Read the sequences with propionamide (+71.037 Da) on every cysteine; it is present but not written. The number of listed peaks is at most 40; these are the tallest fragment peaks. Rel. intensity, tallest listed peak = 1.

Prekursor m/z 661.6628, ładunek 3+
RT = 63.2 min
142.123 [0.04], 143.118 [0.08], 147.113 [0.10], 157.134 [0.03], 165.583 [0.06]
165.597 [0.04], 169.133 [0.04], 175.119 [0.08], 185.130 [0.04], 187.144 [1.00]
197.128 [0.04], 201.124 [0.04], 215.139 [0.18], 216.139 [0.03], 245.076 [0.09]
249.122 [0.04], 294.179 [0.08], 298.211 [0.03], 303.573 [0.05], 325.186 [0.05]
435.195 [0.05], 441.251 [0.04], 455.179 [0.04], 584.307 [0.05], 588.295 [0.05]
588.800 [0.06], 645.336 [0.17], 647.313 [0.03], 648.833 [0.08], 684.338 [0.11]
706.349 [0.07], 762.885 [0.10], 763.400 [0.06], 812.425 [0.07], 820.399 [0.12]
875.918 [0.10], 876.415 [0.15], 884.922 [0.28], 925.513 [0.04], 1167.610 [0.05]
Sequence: TIEDLDENQLKNEFFK
Assignment confidence: 99%
Modified residues: none | Molecular formula: C88H135N21O31 | Error: +1.7 ppm | Matched intensity: 71% | Bond coverage: 12 of 15 | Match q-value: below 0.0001 | Protein's organism: Bos taurus
Assigned peaks:
147.113 → y1 +K
294.179 → y2 +F
441.251 → y3 +F
684.338 → y5 +NE
812.425 → y6 +K
925.513 → y7 +L
1167.610 → y9 +NQ
584.307 → y9++
648.833 → y10++ +E
706.349 → y11++ +D
762.885 → y12++ +L
820.399 → y13++ +D
884.922 → y14++ +E
215.139 → b2 +TI
875.918 → y14-H2O++
876.415 → y14-NH3++
197.128 → b2-H2O
187.144 → a2
245.076 → int. ED

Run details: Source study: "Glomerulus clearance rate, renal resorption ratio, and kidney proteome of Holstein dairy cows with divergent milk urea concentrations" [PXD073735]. The biological source of the sample is Bos taurus. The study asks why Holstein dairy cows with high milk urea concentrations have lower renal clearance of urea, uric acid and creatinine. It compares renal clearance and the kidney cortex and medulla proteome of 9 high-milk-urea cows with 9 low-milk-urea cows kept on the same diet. The sample: strain: German Holstein; material: kidney cortex and medulla; medium: total mixed ration, 15% crude protein. The proteins were cleaved with trypsin. The mass spectrometer was Q Exactive HF.